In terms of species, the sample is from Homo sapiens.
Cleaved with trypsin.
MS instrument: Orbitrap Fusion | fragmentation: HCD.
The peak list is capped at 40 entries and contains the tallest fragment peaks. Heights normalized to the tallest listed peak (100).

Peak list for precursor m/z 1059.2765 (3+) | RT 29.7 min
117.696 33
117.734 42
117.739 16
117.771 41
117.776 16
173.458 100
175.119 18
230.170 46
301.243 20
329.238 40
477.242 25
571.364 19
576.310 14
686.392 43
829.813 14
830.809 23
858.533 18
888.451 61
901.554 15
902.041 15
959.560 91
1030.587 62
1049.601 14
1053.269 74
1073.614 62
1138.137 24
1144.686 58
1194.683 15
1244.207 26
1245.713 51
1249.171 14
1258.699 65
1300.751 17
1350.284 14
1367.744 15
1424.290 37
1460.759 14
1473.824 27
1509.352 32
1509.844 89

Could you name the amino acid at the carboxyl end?
R, arginine.

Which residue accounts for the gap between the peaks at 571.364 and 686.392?
With a residue mass of 115.027, aspartate (D) matches the gap of 115.028.

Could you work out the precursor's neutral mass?
3174.808 Da = 3 × (m/z − 1.00728).

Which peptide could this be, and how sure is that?
[TMT6plex]-VLEDSDLK[TMT6plex]K[TMT6plex]SDIDEIVLVGGSTR
Confidence: confident
Competing matches: none

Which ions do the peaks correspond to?
175.119 [y1] | 477.242 [y5] | 576.310 [y6] | 901.554 [y9] | 1030.587 [y10] | 1258.699 [y12] | 1460.759 [y14] | 1144.686 [y17^2] | 1245.713 [y19^2] | 1367.744 [y21^2] | 1424.290 [y22^2] | 329.238 [b1] | 571.364 [b3] | 686.392 [b4] | 888.451 [b6] | 858.533 [b9^2] | 902.041 [b10^2] | 959.560 [b11^2] | 1073.614 [b13^2] | 1138.137 [b14^2] | 1194.683 [b15^2] | 1244.207 [b16^2] | 1300.751 [b17^2] | 1350.284 [b18^2] | 301.243 [a1] | 1053.269 [p-H2O^3] | 230.170 [cleaved tag]

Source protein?
Endoplasmic reticulum chaperone BiP (HSPA5, P11021), residues 345 to 367.

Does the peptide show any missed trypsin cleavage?
Number missed: 2, directly after K8 and K9.